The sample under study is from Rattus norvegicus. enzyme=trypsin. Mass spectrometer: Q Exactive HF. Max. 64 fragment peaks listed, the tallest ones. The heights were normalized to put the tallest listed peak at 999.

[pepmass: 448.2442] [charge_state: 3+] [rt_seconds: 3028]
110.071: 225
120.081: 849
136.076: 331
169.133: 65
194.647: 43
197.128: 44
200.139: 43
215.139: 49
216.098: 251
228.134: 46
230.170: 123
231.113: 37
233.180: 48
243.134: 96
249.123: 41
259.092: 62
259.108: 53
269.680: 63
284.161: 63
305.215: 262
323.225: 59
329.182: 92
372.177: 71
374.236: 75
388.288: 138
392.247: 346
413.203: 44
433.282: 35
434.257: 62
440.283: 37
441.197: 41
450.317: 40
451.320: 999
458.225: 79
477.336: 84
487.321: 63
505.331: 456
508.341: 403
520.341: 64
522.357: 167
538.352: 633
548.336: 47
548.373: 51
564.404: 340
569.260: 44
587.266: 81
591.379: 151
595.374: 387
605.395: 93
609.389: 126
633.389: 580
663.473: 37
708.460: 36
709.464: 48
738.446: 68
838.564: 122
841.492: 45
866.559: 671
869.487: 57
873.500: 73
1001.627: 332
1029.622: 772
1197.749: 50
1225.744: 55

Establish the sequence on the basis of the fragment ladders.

Given a precursor m/z of 448.2442 and a charge of 3+, the neutral mass equals 1341.711 Da.

y ladder, read from the C-terminal end, beginning with water plus a proton (19.018):
y1 451.320: +432.302 = K(+304.21)
y2 538.352: +87.032 = S
y3 609.389: +71.037 = A
The whole peptide (MH+) lies 733.33 above the last y ion, matching residues left unassigned

b series | from N-terminus | start H+ (1.007):
b2 216.098: +215.091 = tentatively N + T, or Q + S, order unknown
b3 329.182: +113.084 = L/I
b4 458.225: +129.043 = E
b5 587.266: +129.041 = E

Across the two ladders, b 587.266 to the complement of y 609.389: 147.07 = F

Sequence with mass gaps: <215.091>LEEFASK[TMTpro]. L = Leu or Ile.

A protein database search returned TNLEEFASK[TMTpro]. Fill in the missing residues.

The gap of 215.091 is TN, calculated 215.091.
The whole peptide comes to 1341.710 Da, against 1341.711 measured.

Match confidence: confident
Annotated peaks: y1 at 451.32, imm. F at 120.08, y2 at 538.35, tag ion at 305.22, b2 at 216.10, y3-H2O at 591.38, y3 at 609.39, b3 at 329.18, b5 at 587.27, b4 at 458.23, LEE internal at 372.18, y4-H2O at 738.45, y2-H2O at 520.34, y2^2 at 269.68, b5-H2O at 569.26, b4-NH3 at 441.20